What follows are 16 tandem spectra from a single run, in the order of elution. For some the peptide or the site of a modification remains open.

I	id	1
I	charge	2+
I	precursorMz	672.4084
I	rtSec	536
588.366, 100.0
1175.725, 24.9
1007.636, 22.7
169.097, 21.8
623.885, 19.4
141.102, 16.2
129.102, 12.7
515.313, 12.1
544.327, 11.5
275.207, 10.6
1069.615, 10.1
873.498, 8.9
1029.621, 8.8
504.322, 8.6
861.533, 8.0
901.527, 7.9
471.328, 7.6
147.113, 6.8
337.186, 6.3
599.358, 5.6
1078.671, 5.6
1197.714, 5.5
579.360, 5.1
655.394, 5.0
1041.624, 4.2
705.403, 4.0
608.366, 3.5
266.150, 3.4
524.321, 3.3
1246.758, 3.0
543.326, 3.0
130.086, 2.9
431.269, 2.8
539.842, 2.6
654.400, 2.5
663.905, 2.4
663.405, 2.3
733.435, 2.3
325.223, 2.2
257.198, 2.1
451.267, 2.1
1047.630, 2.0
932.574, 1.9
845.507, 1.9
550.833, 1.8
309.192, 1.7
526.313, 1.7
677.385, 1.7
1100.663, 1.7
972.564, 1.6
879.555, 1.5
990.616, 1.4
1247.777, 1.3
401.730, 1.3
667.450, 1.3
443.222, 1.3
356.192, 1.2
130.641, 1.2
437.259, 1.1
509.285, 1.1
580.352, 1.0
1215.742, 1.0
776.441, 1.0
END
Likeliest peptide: unidentified
Measured neutral mass: 1342.802 Da

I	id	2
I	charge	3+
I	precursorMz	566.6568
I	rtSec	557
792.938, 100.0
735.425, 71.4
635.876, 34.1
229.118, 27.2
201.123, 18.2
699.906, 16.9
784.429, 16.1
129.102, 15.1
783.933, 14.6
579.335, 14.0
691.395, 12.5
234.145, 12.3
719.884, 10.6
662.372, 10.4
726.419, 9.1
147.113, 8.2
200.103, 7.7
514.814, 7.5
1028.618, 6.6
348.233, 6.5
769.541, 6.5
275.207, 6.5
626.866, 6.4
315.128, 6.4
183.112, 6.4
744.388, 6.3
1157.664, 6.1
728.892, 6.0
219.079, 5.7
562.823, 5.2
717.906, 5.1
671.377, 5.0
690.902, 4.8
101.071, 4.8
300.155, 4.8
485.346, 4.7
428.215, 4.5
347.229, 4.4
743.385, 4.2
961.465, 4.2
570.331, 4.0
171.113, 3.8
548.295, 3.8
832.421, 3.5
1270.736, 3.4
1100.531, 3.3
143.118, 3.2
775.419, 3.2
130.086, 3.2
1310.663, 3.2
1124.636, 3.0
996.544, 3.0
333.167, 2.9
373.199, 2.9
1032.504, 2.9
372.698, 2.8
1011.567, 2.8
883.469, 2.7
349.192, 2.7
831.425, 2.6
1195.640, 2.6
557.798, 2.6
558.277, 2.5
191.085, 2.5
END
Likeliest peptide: none found
Measured neutral mass: 1696.949 Da

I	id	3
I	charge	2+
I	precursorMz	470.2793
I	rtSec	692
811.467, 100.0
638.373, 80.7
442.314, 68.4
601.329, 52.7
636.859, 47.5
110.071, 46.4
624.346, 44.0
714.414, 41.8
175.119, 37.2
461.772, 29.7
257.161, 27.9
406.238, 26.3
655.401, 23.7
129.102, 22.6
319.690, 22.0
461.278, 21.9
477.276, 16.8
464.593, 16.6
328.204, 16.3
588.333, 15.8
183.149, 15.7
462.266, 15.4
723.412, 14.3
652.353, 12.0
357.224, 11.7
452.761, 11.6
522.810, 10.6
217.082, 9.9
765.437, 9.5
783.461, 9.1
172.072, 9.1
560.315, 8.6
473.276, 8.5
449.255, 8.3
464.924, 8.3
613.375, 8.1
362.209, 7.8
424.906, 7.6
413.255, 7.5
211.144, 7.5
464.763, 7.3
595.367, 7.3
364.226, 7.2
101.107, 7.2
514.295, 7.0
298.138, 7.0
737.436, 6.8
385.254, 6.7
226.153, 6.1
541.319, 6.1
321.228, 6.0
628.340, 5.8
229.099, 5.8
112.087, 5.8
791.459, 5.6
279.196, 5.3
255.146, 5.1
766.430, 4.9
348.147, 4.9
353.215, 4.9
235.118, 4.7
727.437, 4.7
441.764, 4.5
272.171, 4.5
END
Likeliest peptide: GGGLPNRLR
Confidence: fairly high, 90%
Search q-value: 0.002
Measured neutral mass: 938.544 Da
Residues the ladder does not order: P5-R7
Annotation: y1 175.119, y5 655.401, y5++ 328.204, y7++ 413.255, y8++ 441.764, b3 172.072, b7 652.353, b8 765.437, y4-NH3 541.319, y5-NH3 638.373, y5-NH3++ 319.690, prec-H2O++ 461.278, R-NH3 immonium 112.087
Probably co-isolated: KPISELPR (2+), giving b2 226.153, y2 272.171, y3 385.254, y4 514.295, y5 601.329, y6 714.414, y7 811.467

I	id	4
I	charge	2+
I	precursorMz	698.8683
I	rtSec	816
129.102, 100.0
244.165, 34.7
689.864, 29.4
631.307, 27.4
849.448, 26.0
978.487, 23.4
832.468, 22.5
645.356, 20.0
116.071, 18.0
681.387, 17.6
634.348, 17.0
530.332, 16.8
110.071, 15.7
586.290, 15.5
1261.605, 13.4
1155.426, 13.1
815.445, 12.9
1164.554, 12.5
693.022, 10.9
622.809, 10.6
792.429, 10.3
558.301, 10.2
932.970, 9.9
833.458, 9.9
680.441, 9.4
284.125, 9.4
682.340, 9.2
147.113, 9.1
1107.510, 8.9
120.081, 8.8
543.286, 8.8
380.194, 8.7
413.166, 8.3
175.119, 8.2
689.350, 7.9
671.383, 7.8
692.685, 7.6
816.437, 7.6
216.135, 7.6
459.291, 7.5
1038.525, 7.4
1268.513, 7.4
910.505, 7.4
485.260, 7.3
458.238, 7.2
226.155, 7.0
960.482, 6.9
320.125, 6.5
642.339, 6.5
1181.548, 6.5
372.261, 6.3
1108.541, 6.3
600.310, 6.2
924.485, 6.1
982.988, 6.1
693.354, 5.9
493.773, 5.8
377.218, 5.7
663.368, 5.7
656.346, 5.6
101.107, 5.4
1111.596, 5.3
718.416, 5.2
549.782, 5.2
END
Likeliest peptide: ERSNPNLLNPSR
Confidence: medium, 75%
Measured neutral mass: 1395.722 Da
Annotation: y1 175.119, y8 910.505, y10 1111.596, y11++ 634.348, b8 924.485, b9 1038.525, prec-H2O++ 689.864
Probably co-isolated: KTFKVNNPGEEGFDASKPK (3+), giving y1 147.113, y2 244.165, y3 372.261, b3 377.218, y4 459.291, y5 530.332, y6 645.356, y7 792.429, b7 832.468, y8 849.448, y9 978.487, y11 1164.554, y12 1261.605

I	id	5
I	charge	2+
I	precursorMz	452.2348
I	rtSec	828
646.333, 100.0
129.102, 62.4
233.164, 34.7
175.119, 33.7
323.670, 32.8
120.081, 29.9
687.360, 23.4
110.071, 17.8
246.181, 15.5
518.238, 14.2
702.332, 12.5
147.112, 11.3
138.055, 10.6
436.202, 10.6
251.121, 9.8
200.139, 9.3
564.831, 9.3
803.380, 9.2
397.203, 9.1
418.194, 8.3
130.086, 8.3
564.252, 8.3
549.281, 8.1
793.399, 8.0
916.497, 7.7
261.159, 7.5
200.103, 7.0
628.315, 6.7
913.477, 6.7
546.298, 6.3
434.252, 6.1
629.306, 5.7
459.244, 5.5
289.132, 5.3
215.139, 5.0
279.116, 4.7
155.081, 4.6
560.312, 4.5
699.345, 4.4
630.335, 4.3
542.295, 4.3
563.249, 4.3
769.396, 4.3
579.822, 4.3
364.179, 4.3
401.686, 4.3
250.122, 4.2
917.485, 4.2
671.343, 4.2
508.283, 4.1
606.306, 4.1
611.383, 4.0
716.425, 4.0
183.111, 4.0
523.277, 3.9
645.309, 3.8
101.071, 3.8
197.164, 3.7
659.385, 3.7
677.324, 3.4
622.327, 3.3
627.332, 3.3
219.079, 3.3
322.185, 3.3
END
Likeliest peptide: no reliable match
Measured neutral mass: 902.455 Da

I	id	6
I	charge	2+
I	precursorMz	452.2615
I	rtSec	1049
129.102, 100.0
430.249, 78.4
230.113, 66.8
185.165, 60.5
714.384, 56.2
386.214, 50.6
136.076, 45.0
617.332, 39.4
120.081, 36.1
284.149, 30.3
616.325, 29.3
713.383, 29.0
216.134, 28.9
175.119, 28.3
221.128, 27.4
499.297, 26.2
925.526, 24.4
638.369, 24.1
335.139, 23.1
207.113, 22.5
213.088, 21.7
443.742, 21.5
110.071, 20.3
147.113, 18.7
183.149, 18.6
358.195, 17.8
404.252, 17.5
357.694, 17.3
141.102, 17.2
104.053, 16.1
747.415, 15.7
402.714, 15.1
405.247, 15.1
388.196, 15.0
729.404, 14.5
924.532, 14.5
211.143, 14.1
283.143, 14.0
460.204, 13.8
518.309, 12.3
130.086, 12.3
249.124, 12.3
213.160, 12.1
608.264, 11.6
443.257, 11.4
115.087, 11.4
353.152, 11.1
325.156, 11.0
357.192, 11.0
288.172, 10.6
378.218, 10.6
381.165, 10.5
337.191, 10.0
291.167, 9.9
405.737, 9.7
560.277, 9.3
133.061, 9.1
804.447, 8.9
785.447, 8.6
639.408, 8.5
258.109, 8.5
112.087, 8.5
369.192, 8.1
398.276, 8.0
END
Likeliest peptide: TFRIPGGR
Confidence: medium, 65%
Measured neutral mass: 902.508 Da
Annotation: y1 175.119, y4 386.214, y5 499.297, b2 249.124, b4 518.309, b7 729.404, y4-NH3 369.192, y6-NH3 638.369, y7-NH3 785.447, b3-NH3 388.196, a2 221.128, prec-H2O++ 443.257, R-NH3 immonium 112.087, F immonium 120.081

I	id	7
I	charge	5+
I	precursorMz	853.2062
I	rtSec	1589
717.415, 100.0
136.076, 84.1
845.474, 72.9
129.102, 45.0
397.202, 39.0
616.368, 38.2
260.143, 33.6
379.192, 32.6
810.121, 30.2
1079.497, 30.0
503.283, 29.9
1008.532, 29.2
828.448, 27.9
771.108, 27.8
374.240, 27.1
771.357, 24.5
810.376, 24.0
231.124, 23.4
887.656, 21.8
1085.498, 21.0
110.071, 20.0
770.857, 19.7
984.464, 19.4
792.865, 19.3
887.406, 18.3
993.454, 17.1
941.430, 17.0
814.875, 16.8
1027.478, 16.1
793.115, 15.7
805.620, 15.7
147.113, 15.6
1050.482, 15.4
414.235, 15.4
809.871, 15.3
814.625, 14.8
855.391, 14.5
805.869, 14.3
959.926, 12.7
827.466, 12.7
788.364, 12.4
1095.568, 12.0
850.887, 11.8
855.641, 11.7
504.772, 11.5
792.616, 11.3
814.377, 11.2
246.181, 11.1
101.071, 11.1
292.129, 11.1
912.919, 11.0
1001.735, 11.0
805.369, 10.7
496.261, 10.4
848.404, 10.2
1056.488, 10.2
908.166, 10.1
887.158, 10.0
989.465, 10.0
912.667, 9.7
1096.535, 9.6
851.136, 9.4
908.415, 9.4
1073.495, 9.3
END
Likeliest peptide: none found
Measured neutral mass: 4260.995 Da

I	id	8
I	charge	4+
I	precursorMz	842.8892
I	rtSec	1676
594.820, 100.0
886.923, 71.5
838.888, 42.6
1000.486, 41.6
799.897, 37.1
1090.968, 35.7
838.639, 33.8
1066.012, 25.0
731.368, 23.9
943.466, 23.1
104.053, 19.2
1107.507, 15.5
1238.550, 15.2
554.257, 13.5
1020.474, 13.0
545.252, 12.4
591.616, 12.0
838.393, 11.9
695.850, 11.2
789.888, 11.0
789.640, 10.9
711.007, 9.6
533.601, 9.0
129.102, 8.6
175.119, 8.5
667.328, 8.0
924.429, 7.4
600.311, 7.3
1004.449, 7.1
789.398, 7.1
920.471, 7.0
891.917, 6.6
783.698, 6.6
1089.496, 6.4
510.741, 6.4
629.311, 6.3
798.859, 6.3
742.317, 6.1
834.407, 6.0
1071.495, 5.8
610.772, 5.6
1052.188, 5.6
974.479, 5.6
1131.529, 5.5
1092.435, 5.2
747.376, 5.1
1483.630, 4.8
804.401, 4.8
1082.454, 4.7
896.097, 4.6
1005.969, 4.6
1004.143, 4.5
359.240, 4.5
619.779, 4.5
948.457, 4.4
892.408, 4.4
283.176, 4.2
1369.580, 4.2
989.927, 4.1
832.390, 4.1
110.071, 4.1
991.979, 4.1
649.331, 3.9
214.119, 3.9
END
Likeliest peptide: not identified
Measured neutral mass: 3367.528 Da

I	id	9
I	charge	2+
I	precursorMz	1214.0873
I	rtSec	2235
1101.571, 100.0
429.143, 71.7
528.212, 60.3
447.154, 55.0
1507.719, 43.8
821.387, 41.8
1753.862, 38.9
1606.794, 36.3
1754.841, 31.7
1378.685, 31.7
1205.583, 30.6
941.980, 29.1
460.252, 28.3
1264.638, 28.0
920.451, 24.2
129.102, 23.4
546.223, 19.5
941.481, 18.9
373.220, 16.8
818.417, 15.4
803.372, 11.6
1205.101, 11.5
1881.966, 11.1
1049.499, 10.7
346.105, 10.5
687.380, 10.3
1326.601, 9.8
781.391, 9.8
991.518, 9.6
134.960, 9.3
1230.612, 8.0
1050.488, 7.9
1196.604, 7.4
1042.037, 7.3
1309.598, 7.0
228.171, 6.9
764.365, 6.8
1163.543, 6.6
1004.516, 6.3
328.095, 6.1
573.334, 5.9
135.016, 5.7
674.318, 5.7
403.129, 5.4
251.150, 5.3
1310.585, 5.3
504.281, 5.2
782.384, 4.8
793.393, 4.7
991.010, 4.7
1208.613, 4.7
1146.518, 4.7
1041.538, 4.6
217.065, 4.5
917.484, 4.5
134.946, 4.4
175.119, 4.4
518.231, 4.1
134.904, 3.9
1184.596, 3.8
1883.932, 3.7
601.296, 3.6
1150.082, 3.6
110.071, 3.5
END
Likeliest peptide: no confident match
Measured neutral mass: 2426.160 Da

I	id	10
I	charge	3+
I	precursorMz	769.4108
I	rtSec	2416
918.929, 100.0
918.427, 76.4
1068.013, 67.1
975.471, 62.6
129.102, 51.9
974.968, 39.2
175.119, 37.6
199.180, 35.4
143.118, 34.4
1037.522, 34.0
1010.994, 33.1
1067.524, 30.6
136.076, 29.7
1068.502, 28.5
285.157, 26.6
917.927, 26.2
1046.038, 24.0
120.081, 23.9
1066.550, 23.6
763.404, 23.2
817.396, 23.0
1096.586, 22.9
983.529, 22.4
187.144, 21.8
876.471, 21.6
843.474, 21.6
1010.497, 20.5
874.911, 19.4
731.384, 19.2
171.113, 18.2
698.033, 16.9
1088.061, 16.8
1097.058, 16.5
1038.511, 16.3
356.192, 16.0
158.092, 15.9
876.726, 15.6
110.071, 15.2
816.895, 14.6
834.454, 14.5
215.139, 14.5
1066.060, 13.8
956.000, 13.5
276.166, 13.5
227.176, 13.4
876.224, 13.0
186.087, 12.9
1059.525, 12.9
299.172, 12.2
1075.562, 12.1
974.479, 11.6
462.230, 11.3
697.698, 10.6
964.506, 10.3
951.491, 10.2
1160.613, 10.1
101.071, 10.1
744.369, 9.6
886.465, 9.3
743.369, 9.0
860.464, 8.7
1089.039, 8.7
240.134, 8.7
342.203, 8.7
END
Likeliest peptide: unknown
Measured neutral mass: 2305.211 Da

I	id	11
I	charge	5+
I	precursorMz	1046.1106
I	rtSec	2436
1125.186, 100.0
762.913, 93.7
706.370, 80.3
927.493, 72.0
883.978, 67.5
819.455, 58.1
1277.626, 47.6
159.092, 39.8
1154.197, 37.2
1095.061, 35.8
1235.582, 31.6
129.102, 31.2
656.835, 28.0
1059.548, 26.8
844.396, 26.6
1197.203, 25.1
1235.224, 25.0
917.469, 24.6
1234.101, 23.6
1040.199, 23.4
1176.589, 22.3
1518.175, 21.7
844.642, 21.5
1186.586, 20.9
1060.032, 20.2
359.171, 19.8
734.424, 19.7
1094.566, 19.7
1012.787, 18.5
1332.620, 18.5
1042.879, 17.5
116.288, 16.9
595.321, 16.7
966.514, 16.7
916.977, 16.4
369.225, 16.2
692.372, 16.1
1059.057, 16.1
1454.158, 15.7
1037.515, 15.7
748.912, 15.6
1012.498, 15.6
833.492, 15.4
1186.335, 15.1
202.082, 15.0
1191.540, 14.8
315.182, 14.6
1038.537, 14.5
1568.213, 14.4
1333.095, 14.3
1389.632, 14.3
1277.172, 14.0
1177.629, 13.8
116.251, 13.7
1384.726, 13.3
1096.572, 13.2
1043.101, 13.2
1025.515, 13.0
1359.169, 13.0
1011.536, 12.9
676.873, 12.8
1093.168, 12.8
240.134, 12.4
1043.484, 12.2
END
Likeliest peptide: unknown
Measured neutral mass: 5225.517 Da

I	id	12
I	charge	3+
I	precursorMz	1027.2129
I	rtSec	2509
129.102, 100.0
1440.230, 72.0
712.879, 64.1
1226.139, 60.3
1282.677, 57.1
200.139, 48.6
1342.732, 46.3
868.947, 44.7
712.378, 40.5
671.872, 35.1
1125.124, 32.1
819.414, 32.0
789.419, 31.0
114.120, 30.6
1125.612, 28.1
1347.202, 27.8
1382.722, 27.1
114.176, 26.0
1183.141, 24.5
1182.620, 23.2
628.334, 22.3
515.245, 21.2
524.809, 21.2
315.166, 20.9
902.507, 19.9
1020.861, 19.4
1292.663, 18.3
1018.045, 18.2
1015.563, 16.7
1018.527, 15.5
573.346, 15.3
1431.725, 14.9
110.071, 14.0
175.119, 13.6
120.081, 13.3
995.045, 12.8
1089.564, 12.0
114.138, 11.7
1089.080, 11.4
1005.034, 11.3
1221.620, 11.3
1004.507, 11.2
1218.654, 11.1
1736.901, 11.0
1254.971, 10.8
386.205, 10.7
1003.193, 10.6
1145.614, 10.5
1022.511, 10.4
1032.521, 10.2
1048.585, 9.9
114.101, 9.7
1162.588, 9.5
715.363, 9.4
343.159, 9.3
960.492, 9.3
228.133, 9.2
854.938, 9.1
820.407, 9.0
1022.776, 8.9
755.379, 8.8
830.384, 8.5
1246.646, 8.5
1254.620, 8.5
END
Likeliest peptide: not identified
Measured neutral mass: 3078.617 Da

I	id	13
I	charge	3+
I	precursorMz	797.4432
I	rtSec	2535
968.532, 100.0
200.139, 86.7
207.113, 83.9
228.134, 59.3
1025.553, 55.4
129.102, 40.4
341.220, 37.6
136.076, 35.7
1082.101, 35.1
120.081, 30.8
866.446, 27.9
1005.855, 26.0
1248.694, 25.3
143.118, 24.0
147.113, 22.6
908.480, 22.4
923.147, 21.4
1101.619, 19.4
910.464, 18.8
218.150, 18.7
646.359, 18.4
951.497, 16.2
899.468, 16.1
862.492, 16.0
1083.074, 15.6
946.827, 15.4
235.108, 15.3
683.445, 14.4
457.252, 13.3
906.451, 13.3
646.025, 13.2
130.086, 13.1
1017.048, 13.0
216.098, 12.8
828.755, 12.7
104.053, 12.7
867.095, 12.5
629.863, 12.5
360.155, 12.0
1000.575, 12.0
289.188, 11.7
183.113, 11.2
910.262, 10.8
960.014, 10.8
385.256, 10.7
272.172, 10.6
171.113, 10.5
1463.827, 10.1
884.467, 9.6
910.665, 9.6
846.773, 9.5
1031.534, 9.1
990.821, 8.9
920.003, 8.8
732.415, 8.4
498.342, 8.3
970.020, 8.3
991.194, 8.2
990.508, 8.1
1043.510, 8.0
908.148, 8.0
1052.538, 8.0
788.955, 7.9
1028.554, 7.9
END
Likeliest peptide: NLLKTALYRGDRQQAETITAK
Confidence: low, 60%
Measured neutral mass: 2389.308 Da
Annotation: y1 147.113, y2 218.150, y18++ 1025.553, y19++ 1082.101, b2 228.134, b3 341.220, y1-H2O 129.102, y1-NH3 130.086, y18-NH3++ 1017.048, a2 200.139, Y immonium 136.076

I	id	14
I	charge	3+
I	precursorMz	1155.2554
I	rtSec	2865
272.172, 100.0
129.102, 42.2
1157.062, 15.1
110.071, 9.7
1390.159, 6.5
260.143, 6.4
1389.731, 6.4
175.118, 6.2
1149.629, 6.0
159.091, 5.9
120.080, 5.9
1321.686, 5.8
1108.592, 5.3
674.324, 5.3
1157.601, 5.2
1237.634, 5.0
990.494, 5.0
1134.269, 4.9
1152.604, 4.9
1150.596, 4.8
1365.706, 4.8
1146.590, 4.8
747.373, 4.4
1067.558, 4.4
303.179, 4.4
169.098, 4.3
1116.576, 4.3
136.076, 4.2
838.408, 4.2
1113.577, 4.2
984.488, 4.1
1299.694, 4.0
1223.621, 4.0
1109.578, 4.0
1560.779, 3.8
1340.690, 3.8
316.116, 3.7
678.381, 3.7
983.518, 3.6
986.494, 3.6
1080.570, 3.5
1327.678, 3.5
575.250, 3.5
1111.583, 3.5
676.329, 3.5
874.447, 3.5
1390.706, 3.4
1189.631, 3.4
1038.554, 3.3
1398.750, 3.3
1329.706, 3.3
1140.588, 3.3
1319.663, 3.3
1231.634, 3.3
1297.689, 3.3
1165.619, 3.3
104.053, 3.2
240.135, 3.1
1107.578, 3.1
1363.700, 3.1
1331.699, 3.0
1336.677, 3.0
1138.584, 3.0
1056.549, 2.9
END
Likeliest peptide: no confident match
Measured neutral mass: 3462.744 Da

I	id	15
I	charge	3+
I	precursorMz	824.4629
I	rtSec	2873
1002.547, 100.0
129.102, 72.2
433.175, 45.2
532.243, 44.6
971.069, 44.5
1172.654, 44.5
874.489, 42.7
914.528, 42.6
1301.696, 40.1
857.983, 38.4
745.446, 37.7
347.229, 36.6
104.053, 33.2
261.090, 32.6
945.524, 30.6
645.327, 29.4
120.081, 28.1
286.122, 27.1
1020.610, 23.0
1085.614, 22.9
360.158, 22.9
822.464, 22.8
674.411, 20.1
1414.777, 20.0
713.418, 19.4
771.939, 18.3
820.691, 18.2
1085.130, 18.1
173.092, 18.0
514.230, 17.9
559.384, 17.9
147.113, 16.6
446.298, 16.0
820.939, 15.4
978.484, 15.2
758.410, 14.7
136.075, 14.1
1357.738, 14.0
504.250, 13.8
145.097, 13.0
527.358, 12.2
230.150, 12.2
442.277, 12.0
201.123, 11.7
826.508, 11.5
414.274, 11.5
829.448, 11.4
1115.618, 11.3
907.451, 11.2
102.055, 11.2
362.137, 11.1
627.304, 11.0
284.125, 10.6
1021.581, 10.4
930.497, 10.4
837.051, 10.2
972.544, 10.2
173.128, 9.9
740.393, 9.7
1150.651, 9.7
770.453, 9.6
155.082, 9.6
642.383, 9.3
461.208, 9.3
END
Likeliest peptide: unidentified
Measured neutral mass: 2470.367 Da
Some peaks fit a peptide that may have been co-isolated: ATMEVILATKIEGLGAEADLVTVK (3+), giving y1 147.113, b2 173.092, y3 347.229, b4 433.175, y4 446.298, b5 532.243, y5 559.384, b6 645.327, y6 674.411, y7 745.446, b7 758.410, b8 829.448, y8 874.489, b9 930.497, y9 945.524, y10 1002.547, y12 1172.654, y13 1301.696, b13 1357.738, y14 1414.777

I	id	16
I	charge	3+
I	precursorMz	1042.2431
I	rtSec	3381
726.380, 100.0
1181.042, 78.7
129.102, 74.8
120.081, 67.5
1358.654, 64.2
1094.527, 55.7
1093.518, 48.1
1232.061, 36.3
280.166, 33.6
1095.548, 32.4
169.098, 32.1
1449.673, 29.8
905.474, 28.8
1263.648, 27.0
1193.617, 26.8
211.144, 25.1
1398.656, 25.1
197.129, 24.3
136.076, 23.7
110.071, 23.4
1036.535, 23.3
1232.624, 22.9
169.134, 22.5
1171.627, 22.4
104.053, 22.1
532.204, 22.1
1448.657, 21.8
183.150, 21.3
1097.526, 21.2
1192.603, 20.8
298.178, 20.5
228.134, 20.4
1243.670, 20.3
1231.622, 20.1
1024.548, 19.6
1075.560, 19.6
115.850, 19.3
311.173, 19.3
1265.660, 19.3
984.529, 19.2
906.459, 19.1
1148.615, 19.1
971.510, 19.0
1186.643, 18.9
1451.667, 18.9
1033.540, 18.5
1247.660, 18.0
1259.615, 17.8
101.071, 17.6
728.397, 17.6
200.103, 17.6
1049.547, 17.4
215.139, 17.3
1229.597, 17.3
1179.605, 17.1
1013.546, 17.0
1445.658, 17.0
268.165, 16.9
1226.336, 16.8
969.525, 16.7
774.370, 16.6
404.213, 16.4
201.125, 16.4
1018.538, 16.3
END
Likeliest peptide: no confident match
Measured neutral mass: 3123.707 Da

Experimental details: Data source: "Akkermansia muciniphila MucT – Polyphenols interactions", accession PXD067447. The sample was taken from Akkermansia muciniphila ATCC BAA-835. Sample conditions: strain: MucT (ATCC BAA-835); material: cells; medium: basal medium; treatment: vehicle control; time: 21 h. The proteins had been digested by trypsin. Acquisition details: instrument Orbitrap Exploris 480, fragmentation HCD.